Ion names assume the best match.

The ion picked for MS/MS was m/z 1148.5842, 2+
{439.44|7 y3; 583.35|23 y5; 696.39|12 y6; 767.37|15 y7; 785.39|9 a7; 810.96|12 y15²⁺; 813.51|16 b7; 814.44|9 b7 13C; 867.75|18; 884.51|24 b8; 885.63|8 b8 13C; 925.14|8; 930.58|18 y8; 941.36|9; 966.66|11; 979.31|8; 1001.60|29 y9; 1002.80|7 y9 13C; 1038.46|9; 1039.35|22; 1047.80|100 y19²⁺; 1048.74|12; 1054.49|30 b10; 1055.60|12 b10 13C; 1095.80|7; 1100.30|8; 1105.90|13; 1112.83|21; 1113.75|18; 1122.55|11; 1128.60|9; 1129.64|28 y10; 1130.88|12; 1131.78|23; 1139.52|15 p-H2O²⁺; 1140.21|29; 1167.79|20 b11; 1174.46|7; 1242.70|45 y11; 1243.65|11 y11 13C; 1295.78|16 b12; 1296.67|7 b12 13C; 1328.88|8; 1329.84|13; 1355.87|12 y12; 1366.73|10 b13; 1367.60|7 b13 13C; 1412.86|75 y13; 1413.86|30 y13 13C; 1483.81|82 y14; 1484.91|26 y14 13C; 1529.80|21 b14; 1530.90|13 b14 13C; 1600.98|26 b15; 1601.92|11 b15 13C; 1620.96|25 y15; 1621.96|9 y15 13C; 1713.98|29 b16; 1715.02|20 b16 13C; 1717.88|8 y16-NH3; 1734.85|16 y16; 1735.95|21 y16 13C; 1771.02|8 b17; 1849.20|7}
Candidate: SDFVLNHAGILQAYALGSYEK (near certain, 99%)
Modifications: none; Precursor mass error: +0.1 ppm; Intensity explained: 77%; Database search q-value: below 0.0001; Source protein: Proline betaine:corrinoid methyltransferase (mtpB, P0DX09); Measured neutral mass: 2295.154 Da

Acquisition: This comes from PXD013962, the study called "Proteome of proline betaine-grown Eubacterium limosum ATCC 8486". Biological source: Eubacterium limosum. The protein sample was treated with trypsin for digestion. What were the spectra measured on? Orbitrap Fusion. Fragments were measured at unit resolution, so match them within 0.5 m/z.